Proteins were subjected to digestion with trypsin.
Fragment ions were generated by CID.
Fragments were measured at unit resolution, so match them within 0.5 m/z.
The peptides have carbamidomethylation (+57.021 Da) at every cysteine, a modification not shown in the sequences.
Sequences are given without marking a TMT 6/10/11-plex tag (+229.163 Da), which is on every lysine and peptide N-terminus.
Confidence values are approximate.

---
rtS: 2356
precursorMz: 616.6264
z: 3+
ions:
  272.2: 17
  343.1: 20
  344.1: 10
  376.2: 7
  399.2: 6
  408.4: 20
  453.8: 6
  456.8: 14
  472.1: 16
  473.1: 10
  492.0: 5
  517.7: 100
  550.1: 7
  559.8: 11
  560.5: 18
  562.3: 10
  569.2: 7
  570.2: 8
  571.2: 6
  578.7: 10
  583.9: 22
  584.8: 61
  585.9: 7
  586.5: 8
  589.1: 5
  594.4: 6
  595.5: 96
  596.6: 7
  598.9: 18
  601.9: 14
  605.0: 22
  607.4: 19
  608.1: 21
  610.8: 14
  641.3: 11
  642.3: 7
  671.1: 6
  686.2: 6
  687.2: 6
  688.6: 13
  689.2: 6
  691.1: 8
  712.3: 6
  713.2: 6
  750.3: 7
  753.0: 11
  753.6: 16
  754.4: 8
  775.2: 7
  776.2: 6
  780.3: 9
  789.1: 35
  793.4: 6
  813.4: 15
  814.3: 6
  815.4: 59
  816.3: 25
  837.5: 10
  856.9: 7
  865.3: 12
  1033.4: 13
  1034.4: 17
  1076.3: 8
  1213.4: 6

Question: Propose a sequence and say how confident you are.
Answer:
- VNQDEPADDYEAPR [very strong]

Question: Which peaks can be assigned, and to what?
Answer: {"272.2": "y2", "343.1": "y3", "456.8": "b6++", "472.1": "y4", "517.7": "y9++", "607.4": "b9++", "610.8": "p-H2O+++", "686.2": "b4", "750.3": "y6", "753.6": "b11++", "789.1": "b12++", "815.4": "b5", "816.3": "b5 isotope", "837.5": "b13++", "865.3": "y7", "1033.4": "y9", "1213.4": "b9"}

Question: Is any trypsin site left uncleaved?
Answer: No site was missed.